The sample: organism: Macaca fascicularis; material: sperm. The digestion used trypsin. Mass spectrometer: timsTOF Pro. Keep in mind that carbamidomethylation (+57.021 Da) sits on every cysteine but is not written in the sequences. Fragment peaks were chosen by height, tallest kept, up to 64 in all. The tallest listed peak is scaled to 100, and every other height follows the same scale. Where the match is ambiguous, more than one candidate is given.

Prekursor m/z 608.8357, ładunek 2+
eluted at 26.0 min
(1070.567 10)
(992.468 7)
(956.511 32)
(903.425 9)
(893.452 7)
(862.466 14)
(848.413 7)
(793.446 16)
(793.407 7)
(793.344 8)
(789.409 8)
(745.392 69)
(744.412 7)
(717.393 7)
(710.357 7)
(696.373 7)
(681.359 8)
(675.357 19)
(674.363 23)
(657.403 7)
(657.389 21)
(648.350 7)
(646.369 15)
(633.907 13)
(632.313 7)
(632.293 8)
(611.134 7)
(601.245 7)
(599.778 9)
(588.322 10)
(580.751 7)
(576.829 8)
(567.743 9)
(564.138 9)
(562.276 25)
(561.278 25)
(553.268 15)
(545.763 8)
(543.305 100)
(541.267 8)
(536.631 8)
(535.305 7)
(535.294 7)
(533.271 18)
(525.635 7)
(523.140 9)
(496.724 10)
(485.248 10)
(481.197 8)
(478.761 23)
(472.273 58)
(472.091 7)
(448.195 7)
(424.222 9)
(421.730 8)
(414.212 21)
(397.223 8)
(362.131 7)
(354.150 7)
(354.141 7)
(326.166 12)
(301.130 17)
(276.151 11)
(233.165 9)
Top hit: FIYHLAPVEK
Posterior probability: 99%
Other candidates: nothing close
Mods: none; Elemental formula: C60H89N13O14; Error: -6.9 ppm
Explained peaks: 233.165 (a2) | 276.151 (y2) | 301.130 (internal YH) | 326.166 (internal PVE) | 397.223 (y7^2) | 414.212 (internal IYH) | 421.730 (b7^2) | 424.222 (b3) | 472.273 (y4) | 478.761 (y8^2) | 485.248 (internal YHLA) | 535.305 (y9^2) | 543.305 (y5) | 561.278 (b4) | 646.369 (a5) | 674.363 (b5) | 745.392 (b6) | 793.446 (y7) | 956.511 (y8) | 1070.567 (b9)